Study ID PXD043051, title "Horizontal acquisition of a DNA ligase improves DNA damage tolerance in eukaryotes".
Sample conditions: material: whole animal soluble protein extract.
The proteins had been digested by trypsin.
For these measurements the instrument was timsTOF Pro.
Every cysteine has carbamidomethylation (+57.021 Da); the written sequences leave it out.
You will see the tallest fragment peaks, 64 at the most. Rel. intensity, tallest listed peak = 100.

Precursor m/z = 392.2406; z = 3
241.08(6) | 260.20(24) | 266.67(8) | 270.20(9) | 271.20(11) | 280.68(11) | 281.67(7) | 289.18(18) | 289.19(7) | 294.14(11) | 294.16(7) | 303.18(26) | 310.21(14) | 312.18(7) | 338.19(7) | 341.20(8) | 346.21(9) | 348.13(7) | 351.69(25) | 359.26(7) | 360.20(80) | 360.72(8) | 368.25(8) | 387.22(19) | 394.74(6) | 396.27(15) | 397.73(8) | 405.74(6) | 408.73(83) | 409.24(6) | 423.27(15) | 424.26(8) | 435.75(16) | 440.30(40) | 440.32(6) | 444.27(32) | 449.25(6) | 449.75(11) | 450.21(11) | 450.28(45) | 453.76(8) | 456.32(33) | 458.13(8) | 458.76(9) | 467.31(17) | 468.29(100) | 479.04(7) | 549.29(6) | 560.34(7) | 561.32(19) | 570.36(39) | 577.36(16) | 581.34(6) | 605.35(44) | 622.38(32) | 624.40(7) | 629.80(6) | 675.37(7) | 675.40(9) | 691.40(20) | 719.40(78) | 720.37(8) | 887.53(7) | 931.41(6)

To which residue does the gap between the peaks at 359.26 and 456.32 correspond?
The gap amounts to 97.06; the matching residue is proline (P) at residue mass 97.05.

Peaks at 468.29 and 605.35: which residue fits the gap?
The observed gap, 137.06, agrees with the residue mass of histidine (H), 137.06.

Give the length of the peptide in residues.
Residues: 10.

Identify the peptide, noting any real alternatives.
RLPTHNPVIK
Posterior probability: 99%
Alternatives: nothing close

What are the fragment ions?
m/z 260.20: y2
m/z 359.26: y3
m/z 456.32: y4
m/z 570.36: y5
m/z 270.20: b2
m/z 468.29: b4
m/z 605.35: b5
m/z 303.18: b5(2+)
m/z 719.40: b6
m/z 360.20: b6(2+)
m/z 408.73: b7(2+)
m/z 450.28: b4-H2O
m/z 351.69: b6-NH3(2+)
m/z 449.25: b8-H2O(2+)
m/z 449.75: b8-NH3(2+)
m/z 440.30: a4
m/z 577.36: a5
m/z 691.40: a6
m/z 424.26: internal NPVI
m/z 450.21: internal PTHN

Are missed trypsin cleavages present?
1 in total, after R1.